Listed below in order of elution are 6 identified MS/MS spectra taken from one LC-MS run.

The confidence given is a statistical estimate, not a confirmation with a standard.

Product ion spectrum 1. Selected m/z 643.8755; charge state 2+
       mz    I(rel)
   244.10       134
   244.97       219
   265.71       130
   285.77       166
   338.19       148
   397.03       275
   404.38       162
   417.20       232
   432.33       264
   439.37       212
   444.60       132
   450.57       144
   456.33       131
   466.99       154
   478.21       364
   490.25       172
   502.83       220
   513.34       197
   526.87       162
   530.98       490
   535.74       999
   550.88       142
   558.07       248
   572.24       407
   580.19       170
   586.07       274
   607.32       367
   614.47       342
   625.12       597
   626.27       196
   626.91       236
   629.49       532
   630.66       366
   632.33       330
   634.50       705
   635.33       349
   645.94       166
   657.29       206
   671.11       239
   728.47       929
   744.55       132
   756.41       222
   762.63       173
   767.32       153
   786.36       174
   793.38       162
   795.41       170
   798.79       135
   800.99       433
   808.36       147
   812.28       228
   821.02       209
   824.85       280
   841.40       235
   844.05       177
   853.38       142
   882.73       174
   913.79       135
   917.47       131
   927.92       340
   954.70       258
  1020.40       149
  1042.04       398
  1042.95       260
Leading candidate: SEDILVGKVTPK with an M+1 precursor - 0.99
Bond coverage: 7 of 11
Identified fragments:
m/z 244.10: y2
m/z 572.24: y5
m/z 629.49: y6
m/z 728.47: y7
m/z 841.40: y8
m/z 954.70: y9
m/z 478.21: y9^2+
m/z 535.74: y10^2+
m/z 657.29: b6
m/z 417.20: a4
m/z 634.50: precursor-H2O^2+

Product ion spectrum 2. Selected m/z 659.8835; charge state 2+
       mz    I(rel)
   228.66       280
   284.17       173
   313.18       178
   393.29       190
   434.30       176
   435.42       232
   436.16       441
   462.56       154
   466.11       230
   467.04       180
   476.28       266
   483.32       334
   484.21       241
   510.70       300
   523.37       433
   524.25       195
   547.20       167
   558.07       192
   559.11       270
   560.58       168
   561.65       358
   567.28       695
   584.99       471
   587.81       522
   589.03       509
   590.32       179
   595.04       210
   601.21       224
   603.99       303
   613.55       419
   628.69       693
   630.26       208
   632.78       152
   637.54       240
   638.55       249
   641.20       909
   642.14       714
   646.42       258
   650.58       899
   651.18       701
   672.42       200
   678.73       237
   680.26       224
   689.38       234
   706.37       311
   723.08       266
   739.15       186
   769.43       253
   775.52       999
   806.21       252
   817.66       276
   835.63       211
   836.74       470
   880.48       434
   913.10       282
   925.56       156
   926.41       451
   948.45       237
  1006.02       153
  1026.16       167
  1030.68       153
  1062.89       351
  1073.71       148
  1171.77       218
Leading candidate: LAANIEQGKVFK with an M+1 precursor - 0.99
Bond coverage: 7 of 11
Identified fragments:
m/z 393.29: y3
m/z 706.37: y6
m/z 835.63: y7
m/z 948.45: y8
m/z 1062.89: y9
m/z 567.28: y10^2+
m/z 483.32: b5
m/z 925.56: b9
m/z 1171.77: b11
m/z 689.38: y6-NH3
m/z 650.58: precursor-H2O^2+

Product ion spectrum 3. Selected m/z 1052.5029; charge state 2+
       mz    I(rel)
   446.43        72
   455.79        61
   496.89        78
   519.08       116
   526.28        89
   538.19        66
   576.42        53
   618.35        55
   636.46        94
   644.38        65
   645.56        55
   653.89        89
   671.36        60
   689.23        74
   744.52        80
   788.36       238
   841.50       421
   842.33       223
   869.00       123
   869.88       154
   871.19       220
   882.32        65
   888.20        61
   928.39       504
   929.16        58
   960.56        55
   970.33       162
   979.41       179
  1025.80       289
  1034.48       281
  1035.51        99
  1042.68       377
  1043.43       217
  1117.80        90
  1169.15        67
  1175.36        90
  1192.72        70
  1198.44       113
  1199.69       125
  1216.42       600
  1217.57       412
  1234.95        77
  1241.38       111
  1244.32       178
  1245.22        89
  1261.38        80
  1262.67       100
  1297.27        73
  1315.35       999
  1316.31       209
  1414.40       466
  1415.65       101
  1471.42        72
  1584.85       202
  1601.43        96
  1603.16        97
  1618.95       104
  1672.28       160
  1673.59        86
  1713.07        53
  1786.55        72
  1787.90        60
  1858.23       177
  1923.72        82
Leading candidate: C[Propionamide]SEQGIVVC[Propionamide]NSPGANANAVK with an M+1 precursor - 0.99
Bond coverage: 9 of 19
Identified fragments:
m/z 744.52: y8
m/z 841.50: y9
m/z 928.39: y10
m/z 1216.42: y12
m/z 1315.35: y13
m/z 1414.40: y14
m/z 1584.85: y16
m/z 519.08: b4
m/z 689.23: b6
m/z 788.36: b7
m/z 1175.36: b10
m/z 1262.67: b11
m/z 1601.43: b15
m/z 1786.55: b17
m/z 455.79: y10-H2O^2+
m/z 1198.44: y12-H2O
m/z 671.36: b6-H2O
m/z 1244.32: b11-H2O
m/z 842.33: y9 isotope
m/z 1217.57: y12 isotope
m/z 1245.22: b11-H2O isotope
m/z 1316.31: y13 isotope

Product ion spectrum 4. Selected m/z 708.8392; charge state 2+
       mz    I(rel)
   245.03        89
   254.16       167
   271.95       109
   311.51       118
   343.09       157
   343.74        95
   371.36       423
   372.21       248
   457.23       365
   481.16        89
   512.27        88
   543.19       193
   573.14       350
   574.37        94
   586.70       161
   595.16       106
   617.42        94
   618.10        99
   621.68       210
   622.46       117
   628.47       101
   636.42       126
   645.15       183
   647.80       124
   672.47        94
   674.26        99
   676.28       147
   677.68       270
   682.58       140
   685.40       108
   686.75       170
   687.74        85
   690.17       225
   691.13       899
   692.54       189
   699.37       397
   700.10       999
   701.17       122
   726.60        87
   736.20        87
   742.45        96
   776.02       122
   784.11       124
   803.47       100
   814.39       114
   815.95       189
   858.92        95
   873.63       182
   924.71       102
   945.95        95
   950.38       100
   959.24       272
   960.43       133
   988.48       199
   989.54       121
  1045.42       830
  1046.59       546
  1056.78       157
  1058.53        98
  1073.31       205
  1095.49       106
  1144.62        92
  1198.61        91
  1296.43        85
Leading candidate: C[Propionamide]PVGDC[Propionamide]LENPVK with an M+1 precursor - 0.99
Bond coverage: 6 of 11
Identified fragments:
m/z 457.23: y4
m/z 988.48: y8
m/z 1045.42: y9
m/z 1144.62: y10
m/z 573.14: y10^2+
m/z 271.95: b2
m/z 371.36: b3
m/z 543.19: b5
m/z 959.24: b8
m/z 1073.31: b9
m/z 254.16: b2-H2O
m/z 343.09: y3 or a3
m/z 700.10: precursor-NH3^2+
m/z 960.43: b8 isotope
m/z 989.54: y8 isotope
m/z 1046.59: y9 isotope

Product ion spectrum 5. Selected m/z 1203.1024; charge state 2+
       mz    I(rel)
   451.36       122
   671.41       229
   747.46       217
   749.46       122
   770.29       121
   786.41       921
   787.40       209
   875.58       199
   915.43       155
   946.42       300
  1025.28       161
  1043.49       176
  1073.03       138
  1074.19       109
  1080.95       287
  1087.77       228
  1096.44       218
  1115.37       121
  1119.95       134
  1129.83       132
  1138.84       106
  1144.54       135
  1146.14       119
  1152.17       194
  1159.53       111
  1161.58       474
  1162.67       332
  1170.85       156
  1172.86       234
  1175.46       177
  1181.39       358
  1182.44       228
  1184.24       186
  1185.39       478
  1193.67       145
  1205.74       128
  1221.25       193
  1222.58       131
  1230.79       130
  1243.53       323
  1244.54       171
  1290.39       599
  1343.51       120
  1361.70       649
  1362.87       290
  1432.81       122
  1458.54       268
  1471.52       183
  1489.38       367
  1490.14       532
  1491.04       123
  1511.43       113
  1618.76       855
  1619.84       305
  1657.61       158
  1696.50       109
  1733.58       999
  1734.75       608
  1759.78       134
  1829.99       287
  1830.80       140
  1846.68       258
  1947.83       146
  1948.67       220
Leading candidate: KDNVTIDEGAAESQAQTALDSLK with an M+1 precursor - 0.99
Bond coverage: 15 of 22
Identified fragments:
m/z 747.46: y7
m/z 875.58: y8
m/z 946.42: y9
m/z 1161.58: y11
m/z 1290.39: y12
m/z 1361.70: y13
m/z 1432.81: y14
m/z 1489.38: y15
m/z 1618.76: y16
m/z 1733.58: y17
m/z 1846.68: y18
m/z 1947.83: y19
m/z 1080.95: y21^2+
m/z 1138.84: y22^2+
m/z 671.41: b6
m/z 786.41: b7
m/z 915.43: b8
m/z 1043.49: b10
m/z 1243.53: b12
m/z 1458.54: b14
m/z 1657.61: b16
m/z 1829.99: b18
m/z 1144.54: y11-NH3
m/z 1025.28: b10-H2O
m/z 1096.44: b11-H2O
m/z 1193.67: precursor-H2O^2+
m/z 787.40: b7 isotope
m/z 1162.67: y11 isotope
m/z 1244.54: b12 isotope
m/z 1362.87: y13 isotope
m/z 1619.84: y16 isotope
m/z 1734.75: y17 isotope
m/z 1830.80: b18 isotope

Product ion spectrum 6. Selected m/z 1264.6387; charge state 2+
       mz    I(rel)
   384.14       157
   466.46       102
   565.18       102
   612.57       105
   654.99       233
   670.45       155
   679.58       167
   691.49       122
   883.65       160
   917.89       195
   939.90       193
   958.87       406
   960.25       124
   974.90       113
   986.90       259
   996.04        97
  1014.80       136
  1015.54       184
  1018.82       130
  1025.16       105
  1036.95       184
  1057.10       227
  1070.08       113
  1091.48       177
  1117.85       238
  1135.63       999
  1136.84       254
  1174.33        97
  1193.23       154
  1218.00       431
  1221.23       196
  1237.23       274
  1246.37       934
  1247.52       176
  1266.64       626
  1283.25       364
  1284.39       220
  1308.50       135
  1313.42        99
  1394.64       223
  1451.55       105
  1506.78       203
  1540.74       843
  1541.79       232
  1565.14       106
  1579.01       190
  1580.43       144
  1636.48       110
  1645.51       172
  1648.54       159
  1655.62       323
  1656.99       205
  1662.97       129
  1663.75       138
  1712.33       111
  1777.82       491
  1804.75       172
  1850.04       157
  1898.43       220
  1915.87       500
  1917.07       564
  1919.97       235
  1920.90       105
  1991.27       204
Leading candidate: AADVAALPYDVYNREEAAAAVYGK with an M+1 precursor - 0.99
Bond coverage: 11 of 23
Identified fragments:
m/z 466.46: y4
m/z 679.58: y7
m/z 1540.74: y14
m/z 1655.62: y15
m/z 1915.87: y17
m/z 958.87: y17^2+
m/z 1135.63: y21^2+
m/z 1193.23: y22^2+
m/z 1648.54: b15
m/z 1777.82: b16
m/z 1919.97: b18
m/z 996.04: b19^2+
m/z 691.49: b8-H2O
m/z 1541.79: y14 isotope
m/z 1917.07: y17 isotope
m/z 1920.90: b18 isotope

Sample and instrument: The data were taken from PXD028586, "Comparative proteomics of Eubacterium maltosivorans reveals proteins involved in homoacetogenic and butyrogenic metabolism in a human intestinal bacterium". The sample was prepared from Eubacterium maltosivorans. Eubacterium maltosivorans, a human intestinal acetogen, was grown on lactate plus acetate, on H2/CO2, or on glucose to find proteins involved in lactate use and in the Wood-Ljungdahl pathway. Cell proteomes from each growth condition (three biological replicates each) were compared. Recorded for this sample: material: cells; time: late exponential phase. enzyme=trypsin. MS2 spectra: CID, acquired on LTQ Orbitrap. Fragments were measured at unit resolution, so match them within 0.5 m/z.